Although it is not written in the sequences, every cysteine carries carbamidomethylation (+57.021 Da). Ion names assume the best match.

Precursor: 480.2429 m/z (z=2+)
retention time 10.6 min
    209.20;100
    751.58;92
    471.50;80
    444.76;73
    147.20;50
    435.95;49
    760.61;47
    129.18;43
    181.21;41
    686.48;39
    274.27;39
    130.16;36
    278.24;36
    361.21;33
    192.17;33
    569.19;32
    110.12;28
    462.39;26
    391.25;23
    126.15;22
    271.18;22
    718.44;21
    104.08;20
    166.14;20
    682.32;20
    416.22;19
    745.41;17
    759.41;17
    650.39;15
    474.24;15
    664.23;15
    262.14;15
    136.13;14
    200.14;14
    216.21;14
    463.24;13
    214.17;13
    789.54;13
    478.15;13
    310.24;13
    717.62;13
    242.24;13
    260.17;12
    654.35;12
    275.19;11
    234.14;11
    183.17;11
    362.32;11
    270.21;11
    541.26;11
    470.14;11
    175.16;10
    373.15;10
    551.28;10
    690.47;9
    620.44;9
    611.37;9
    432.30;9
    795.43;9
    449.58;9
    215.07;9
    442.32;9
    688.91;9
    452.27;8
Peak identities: 104.08 Imm-M, 110.12 Imm-H, 129.18 y1-H2O, 147.20 y1, 181.21 a2, 209.20 b2, 260.17 y2-H2O, 278.24 y2, 310.24 b3, 391.25 y3, 444.76 y7 2+, 452.27 b4-H2O, 470.14 b4, 471.50 precursor-H2O 2+, 551.28 b5-H2O, 569.19 b5, 650.39 y5, 682.32 b6, 751.58 y6, 795.43 b7-H2O
Proposed sequence: AHTCVLMK (prob. 99%)
Modifications: only the fixed ones
Monoisotopic mass: 958.4728 Da
Explained intensity: 48%
Cleavages seen: 7 of 7
Source protein: E3 ubiquitin-protein ligase MYCBP2 (MYCBP2, O75592)
Position in protein: 691-698
Precursor neutral mass: 958.471 Da

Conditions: Species in the dataset: Homo sapiens and Human coronavirus OC43. The sample: strain: HEK293; material: cells. The digesting enzyme was trypsin. Peptides were fragmented with HCD and the spectra were recorded on Orbitrap Fusion Lumos. Fragment tolerance: 0.5 m/z.